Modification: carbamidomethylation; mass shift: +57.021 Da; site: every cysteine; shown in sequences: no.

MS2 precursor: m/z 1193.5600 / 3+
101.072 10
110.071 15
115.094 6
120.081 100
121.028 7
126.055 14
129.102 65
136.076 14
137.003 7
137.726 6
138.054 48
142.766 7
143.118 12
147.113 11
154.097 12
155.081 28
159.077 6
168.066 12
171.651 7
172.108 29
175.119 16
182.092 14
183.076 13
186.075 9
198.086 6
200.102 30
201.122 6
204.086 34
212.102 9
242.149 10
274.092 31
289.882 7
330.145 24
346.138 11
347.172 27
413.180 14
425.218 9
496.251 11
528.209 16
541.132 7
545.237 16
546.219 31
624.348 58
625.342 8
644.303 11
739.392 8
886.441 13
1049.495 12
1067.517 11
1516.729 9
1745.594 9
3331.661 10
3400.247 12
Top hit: QAFTDVATGSLGQGLGAACGM(ox)AYTGKYFDKASYR
Assignment confidence: tentative
Other contenders: n/a
Measured neutral mass: 3577.658 Da
What each peak is: 101.072 a1, 120.081 immonium F, 136.076 immonium Y, 159.077 int TG, 172.108 a2, 175.119 y1, 182.092 b2-H2O, 183.076 b2-NH3, 200.102 b2, 201.122 int SL, 242.149 int LGA, 330.145 b3-NH3, 347.172 b3, 425.218 y3, 496.251 y4, 545.237 b5-H2O, 546.219 b5-NH3, 624.348 y5, 644.303 b6-H2O, 886.441 y7, 1049.495 y8

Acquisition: Organism of origin: Homo sapiens. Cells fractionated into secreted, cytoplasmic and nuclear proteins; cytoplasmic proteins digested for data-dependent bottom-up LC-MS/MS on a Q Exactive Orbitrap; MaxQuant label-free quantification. Conditions of this sample: strain: HUVEC (primary human umbilical vein endothelial cells); material: endothelial cells; extract: cytoplasmic protein fraction; treatment: untreated control; method: Q Exactive, data-dependent acquisition, label-free. Enzyme used for proteolysis: trypsin. Precursors were fragmented using HCD.